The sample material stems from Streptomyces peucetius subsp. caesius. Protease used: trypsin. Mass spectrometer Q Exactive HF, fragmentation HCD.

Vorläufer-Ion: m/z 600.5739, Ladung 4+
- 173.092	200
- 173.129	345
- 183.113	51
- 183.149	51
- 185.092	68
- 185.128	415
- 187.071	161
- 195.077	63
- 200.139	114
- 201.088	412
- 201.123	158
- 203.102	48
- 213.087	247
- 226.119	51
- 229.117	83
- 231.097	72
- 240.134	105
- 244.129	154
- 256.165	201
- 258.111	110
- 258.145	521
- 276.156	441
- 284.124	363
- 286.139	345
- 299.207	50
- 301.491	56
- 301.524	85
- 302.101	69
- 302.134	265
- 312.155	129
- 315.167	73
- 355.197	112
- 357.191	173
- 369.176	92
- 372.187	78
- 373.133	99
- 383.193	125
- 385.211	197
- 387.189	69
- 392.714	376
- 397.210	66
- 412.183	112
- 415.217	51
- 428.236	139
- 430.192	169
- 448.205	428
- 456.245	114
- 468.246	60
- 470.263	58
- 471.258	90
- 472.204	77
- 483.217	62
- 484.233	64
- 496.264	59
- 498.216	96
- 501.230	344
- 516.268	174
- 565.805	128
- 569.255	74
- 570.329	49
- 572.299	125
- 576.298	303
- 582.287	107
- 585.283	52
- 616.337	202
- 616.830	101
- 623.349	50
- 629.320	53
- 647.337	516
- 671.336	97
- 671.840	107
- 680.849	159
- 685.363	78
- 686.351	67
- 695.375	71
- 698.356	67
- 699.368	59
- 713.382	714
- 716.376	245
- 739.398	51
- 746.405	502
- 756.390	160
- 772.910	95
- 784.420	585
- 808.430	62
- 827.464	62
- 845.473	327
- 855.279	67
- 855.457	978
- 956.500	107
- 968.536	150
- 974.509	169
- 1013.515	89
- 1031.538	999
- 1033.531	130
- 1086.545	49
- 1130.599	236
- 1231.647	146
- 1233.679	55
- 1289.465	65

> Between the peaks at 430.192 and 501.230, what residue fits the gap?
Gap 71.038: alanine (A), residue mass 71.037.

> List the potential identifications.
- KDADAVLAALAETVGEVVAKGDEK (firm)

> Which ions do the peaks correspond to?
{"1031.538": "y10", "855.457": "b9", "713.382": "b7", "784.420": "b8", "258.145": "y2-H2O", "647.337": "y6", "746.405": "y7", "276.156": "y2", "448.205": "y4", "185.128": "LA internal", "201.088": "AE internal", "392.714": "b8^2", "284.124": "AET-H2O internal", "173.129": "TV-CO internal", "286.139": "DAV internal", "501.230": "b5", "845.473": "y8", "576.298": "y5", "302.134": "AET internal", "213.087": "ET-H2O internal", "716.376": "y14^2", "1130.599": "y11", "616.337": "y12^2", "256.165": "LAA internal", "173.092": "AE-CO internal", "385.211": "ALAE internal", "516.268": "y10^2", "357.191": "b7^2", "430.192": "b4", "974.509": "y9", "187.071": "DA internal", "680.849": "y13^2", "201.123": "TV internal", "244.129": "b2", "968.536": "b10", "1231.647": "y12", "428.236": "b9^2", "565.805": "y11^2", "200.139": "AK internal", "412.183": "b4-H2O", "582.287": "b6-H2O", "671.840": "y13-H2O^2", "956.500": "y9-H2O", "373.133": "DADA internal", "772.910": "y15^2", "1013.515": "y10-H2O", "229.117": "EV internal", "372.187": "AKGD internal", "315.167": "b3", "231.097": "ET internal", "695.375": "b7-H2O", "302.101": "DAD internal", "387.189": "ETVG internal", "808.430": "y16^2", "827.464": "y8-H2O", "483.217": "b5-H2O", "629.320": "y6-H2O", "183.113": "TV-H2O internal", "415.217": "LAET internal", "226.119": "b2-H2O", "299.207": "VAK internal", "203.102": "ET-CO internal"}

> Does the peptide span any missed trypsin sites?
2, located after K1 and K20.

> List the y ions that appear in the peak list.
y2, y4, y5, y6, y7, y8, y9, y10, y11, y12, y13, y14, y15 and y16.

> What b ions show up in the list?
b2, b3, b4, b5, b7, b8, b9 and b10.

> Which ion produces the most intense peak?
The m/z 1031.538 peak is y10, meaning the last 10 residues (GEVVAKGDEK), charge 1+.